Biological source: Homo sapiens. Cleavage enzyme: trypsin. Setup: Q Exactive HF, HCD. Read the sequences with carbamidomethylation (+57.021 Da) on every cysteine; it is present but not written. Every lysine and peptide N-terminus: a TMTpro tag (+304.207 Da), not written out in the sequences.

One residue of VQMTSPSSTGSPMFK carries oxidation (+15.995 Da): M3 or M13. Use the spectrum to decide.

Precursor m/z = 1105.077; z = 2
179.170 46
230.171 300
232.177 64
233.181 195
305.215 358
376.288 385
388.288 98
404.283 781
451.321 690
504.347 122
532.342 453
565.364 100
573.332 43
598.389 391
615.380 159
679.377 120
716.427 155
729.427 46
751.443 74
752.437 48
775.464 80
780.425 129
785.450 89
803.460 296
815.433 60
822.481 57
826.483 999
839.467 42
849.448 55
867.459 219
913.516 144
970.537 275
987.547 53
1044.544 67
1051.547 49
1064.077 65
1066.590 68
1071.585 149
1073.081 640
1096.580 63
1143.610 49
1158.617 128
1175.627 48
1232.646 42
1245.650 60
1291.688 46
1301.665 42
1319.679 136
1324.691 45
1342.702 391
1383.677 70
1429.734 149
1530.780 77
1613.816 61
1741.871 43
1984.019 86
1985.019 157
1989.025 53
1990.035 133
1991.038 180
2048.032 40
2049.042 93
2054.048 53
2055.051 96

VQM(+15.99)TSPSSTGSPMFK, with M3 as the site. Localization to M3 is in line with y(4)+ at 826.483, y(6)+ at 970.537 and y(10)+ at 1342.702; localization to M13 is not.

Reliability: almost certain
Fragment annotation:
451.321	y(1)+
598.389	y(2)+
729.427	y(3)+
826.483	y(4)+
913.516	y(5)+
970.537	y(6)+
1071.585	y(7)+
1158.617	y(8)+
1245.650	y(9)+
1342.702	y(10)+
1429.734	y(11)+
1530.780	y(12)+
404.283	b(1)+
532.342	b(2)+
679.377	b(3)+
780.425	b(4)+
867.459	b(5)+
1051.547	b(7)+
1383.677	b(11)+
1324.691	y(10)-H2O+
1613.816	y(13)-CH4SO+
1741.871	y(14)-CH4SO+
615.380	b(3)-CH4SO+
716.427	b(4)-CH4SO+
803.460	b(5)-CH4SO+
849.448	b(5)-H2O+
987.547	b(7)-CH4SO+
1175.627	b(9)-CH4SO+
1232.646	b(10)-CH4SO+
1319.679	b(11)-CH4SO+
376.288	a(1)+
504.347	a(2)+
839.467	a(5)+
1073.081	prec-CH4SO++
305.215	cleaved tag